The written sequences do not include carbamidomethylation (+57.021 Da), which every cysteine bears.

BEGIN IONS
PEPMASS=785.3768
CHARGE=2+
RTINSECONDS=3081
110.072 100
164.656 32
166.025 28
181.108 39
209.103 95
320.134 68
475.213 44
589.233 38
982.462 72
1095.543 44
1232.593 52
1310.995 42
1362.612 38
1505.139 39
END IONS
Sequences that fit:
* HAEHISSYGLGNER, 90%
Formula: C66H100N22O23; Theoretical neutral mass: 1568.7332 Da; Precursor mass error: +3.7 ppm; Backbone bonds with an ion: 5 of 13; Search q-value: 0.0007; Source protein: glutamine synthetase (LOC112272978, A0A2K1IW72); Species: Physcomitrium patens; Precursor neutral mass: 1568.739 Da
Fragment annotation:
110.072: immonium H
181.108: a_2
209.103: b_2
320.134: b_3-H2O
475.213: b_4
982.462: y_9
1095.543: b_10
1232.593: y_11

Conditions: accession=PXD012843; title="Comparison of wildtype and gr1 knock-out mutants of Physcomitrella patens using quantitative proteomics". The sample was obtained from Physcomitrium patens. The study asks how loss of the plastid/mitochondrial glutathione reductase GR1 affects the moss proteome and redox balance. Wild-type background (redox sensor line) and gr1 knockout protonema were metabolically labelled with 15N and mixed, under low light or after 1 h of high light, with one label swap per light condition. Sample details: material: protonema; treatment: high light; time: 1 h; mixed genotypes: wild type background (plastid roGFP2 sensor line) and gr1 knockout. The peptides result from digestion with trypsin. Measured on Q Exactive (HCD).